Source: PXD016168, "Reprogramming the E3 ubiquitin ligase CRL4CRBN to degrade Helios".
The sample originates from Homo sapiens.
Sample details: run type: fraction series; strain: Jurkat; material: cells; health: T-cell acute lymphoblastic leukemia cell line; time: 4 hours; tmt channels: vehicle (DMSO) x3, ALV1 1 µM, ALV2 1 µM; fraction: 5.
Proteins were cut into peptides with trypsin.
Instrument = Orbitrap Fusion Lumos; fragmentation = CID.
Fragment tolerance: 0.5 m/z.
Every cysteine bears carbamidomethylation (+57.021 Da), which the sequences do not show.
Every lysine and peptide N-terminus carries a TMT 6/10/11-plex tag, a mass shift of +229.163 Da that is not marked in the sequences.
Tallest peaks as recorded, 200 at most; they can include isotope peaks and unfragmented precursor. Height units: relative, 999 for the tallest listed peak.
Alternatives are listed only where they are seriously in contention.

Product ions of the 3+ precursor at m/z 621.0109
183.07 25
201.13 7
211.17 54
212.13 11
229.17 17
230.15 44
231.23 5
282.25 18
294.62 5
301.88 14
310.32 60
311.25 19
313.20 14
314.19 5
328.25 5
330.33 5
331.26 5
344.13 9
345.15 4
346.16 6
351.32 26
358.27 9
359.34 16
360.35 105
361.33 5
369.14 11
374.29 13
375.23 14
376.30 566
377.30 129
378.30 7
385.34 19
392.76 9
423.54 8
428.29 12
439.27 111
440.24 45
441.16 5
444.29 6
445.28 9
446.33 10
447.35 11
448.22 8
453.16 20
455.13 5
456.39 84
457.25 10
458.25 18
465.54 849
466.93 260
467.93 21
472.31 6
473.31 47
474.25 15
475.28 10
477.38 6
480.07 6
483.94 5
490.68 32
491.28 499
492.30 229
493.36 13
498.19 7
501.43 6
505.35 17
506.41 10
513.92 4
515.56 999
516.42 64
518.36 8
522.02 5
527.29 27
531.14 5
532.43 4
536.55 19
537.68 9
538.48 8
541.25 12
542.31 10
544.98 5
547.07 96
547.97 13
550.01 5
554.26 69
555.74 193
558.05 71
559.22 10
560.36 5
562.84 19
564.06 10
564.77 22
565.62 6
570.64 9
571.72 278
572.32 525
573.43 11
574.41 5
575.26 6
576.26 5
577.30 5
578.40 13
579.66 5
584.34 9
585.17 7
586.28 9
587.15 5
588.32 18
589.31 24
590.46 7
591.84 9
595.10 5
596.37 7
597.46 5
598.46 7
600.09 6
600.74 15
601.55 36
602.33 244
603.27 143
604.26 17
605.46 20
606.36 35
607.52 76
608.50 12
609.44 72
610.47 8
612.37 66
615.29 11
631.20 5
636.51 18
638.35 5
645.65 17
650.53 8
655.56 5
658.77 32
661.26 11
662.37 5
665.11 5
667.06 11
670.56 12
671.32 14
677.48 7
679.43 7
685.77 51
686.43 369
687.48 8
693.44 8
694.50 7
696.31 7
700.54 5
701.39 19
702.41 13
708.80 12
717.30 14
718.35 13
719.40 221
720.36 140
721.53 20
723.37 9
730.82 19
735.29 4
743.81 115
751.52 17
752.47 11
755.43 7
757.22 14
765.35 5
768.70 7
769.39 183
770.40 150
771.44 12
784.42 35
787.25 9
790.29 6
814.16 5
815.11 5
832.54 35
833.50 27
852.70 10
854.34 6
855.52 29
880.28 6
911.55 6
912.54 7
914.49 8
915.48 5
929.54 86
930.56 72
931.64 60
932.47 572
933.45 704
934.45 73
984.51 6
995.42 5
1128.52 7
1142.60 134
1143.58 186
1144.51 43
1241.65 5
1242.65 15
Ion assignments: 360.35 y4++, 376.30 y1, 377.30 y1 13C, 456.39 y6-H2O++, 465.54 y6++, 466.93 b5++, 473.31 y2-H2O, 474.25 y2-H2O 13C, 491.28 y2, 515.56 b6++, 547.07 y7++, 571.72 b7++, 589.31 b3-NH3, 590.46 b3-NH3 13C, 602.33 y3-H2O, 606.36 b3, 612.37 b8-H2O++, 685.77 b9++, 719.40 y4, 769.39 b4, 832.54 y5, 929.54 y6, 932.47 b5, 1142.60 b7
What it could be:
1. QFTYYPLVEDK (confidence 99%)
Elemental formula: C83[13C]8H135N15[15N]2O24; Calculated mass: 1860.0075 Da; Share of listed intensity explained: 51%; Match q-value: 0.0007; Organism: Homo sapiens; Observed mass: 1860.011 Da